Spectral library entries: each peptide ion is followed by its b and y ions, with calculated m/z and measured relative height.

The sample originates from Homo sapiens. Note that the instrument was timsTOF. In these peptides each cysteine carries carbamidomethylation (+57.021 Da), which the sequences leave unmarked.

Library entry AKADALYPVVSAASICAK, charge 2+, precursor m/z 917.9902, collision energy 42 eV
720.371 98 y7
733.388 91 b7
830.441 100 b8
906.471 76 y9
1028.578 51 b10
1102.593 98 y11
1265.656 84 y12
1378.740 60 y13

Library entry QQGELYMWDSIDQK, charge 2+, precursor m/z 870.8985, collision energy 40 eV
390.198 46 y3
443.188 77 b4
556.273 56 b5
590.314 89 y5
705.341 73 y6
719.336 51 b6
850.376 44 b7
891.421 70 y7
1022.461 56 y8
1036.456 41 b8
1185.525 22 y9
1298.609 100 y10
1351.599 28 b11
1427.651 38 y11
1484.673 60 y12
1612.731 76 y13

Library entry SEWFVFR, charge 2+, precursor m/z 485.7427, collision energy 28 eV
322.187 74 y2
403.161 100 b3
421.256 89 y3
550.230 32 b4
568.324 85 y4
754.404 88 y5
883.446 36 y6

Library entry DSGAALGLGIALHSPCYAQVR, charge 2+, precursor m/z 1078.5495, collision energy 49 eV
402.246 44 y3
515.246 100 b6
572.267 41 b7
685.352 82 b8
742.373 30 b9
893.430 35 y7
980.462 47 y8
1039.578 32 b12
1117.521 54 y9
1471.747 27 y13

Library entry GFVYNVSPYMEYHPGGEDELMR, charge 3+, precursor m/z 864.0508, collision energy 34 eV
304.166 60 b3
467.229 27 b4
581.272 43 b5
652.290 25 y11^2+
663.313 52 y5
680.340 86 b6
767.372 24 b7
782.332 32 y13^2+
849.377 14 y7
863.864 30 y14^2+
864.425 41 b8
912.390 96 y15^2+
955.906 100 y16^2+
1003.451 24 y9
1005.440 58 y17^2+
1062.462 32 y18^2+
1143.993 34 y19^2+
1193.528 12 y20^2+

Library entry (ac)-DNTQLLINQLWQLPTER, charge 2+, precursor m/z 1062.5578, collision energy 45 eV
405.209 32 y3
501.194 21 b4
502.262 100 y4
614.278 22 b5
615.346 41 y5
727.362 64 b6
743.405 33 y6
840.446 60 b7
929.484 34 y7
1042.568 63 y8
1170.627 26 y9
1195.632 71 b10
1284.670 24 y10
1510.838 24 y12

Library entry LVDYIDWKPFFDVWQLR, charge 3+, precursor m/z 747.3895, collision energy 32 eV
328.187 73 b3
602.341 51 y4
604.317 60 y9^2+
604.334 44 b5
701.409 46 y5
719.361 44 b6
816.436 26 y6
818.917 86 y12^2+
1014.504 100 y15^2+
1064.039 59 y16^2+

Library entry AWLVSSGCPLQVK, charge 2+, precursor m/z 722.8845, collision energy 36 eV
258.124 28 b2
371.208 47 b3
374.240 18 y3
470.276 13 b4
557.308 25 b5
584.377 30 y5
644.340 8 b6
701.362 8 b7
744.407 17 y6
801.429 37 y7
861.392 14 b8
888.461 8 y8
958.445 9 b9
975.493 100 y9
1071.529 8 b10
1074.561 37 y10
1187.645 37 y11

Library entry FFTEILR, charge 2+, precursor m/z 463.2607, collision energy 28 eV
288.203 14 y2
295.144 33 b2
401.287 15 y3
530.330 10 y4
631.377 100 y5
778.446 35 y6

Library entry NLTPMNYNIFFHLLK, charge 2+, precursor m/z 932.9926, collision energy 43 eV
228.134 33 b2
260.197 17 y2
329.182 100 b3
426.235 31 b4
510.340 56 y4
657.408 20 y5
671.318 33 b6
804.477 73 y6
834.381 15 b7
917.561 34 y7
1031.604 23 y8
1194.667 28 y9
1208.577 27 b10
1308.710 17 y10
1536.803 9 y12

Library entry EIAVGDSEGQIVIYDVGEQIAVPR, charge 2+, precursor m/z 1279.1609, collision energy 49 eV
272.172 100 y2
371.240 40 y3
413.239 84 b4
442.277 73 y4
555.361 95 y5
683.420 40 y6
801.362 42 b8
869.484 57 y8
968.552 44 y9
986.443 70 b10
1083.579 30 y10
1099.527 63 b11
1198.595 28 b12
1246.643 63 y11
1311.679 54 b13

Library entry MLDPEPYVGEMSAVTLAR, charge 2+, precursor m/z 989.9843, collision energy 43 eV
245.132 65 b2
360.159 81 b3
586.254 40 b5
683.307 32 b6
717.425 75 y7
846.370 25 b7
945.439 100 b8
1034.530 22 y10
1393.714 60 y13

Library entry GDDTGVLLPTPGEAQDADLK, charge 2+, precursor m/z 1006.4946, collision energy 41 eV
545.220 33 b6
658.304 55 b7
689.346 100 y6
771.388 82 b8
969.489 44 b10
1043.500 54 y10
1144.548 45 y11
1241.601 56 y12
1354.685 44 y13
1467.769 37 y14